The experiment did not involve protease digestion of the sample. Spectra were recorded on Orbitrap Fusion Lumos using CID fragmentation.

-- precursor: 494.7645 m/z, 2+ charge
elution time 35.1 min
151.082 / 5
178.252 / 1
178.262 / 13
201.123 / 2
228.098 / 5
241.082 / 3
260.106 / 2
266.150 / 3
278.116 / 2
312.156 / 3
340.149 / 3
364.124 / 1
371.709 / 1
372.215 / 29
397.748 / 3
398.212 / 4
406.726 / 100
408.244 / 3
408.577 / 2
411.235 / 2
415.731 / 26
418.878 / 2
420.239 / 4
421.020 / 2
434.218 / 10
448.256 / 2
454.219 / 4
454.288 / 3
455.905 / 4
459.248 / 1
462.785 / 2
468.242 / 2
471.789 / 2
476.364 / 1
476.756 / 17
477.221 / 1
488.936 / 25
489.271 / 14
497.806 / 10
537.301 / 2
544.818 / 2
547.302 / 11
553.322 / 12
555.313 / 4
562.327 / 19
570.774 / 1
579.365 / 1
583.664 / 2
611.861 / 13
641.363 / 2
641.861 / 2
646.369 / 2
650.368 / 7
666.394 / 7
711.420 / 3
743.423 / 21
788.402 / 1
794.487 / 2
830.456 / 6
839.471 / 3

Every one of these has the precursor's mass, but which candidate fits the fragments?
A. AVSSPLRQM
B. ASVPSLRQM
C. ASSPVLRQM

C fits best.

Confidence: 99%
Peaks accounted for: y(2) 278.116 | y(3) 434.218 | y(4) 547.302 | y(5) 646.369 | y(6) 743.423 | y(6)++ 372.215 | y(7) 830.456 | y(7)++ 415.731 | y(8)++ 459.248 | b(6) 555.313 | b(7) 711.420 | b(8) 839.471 | b(8)++ 420.239 | y(2)-H2O 260.106 | y(7)-H2O++ 406.726 | b(3)-H2O 228.098 | b(6)-H2O 537.301 | b(8)-H2O++ 411.235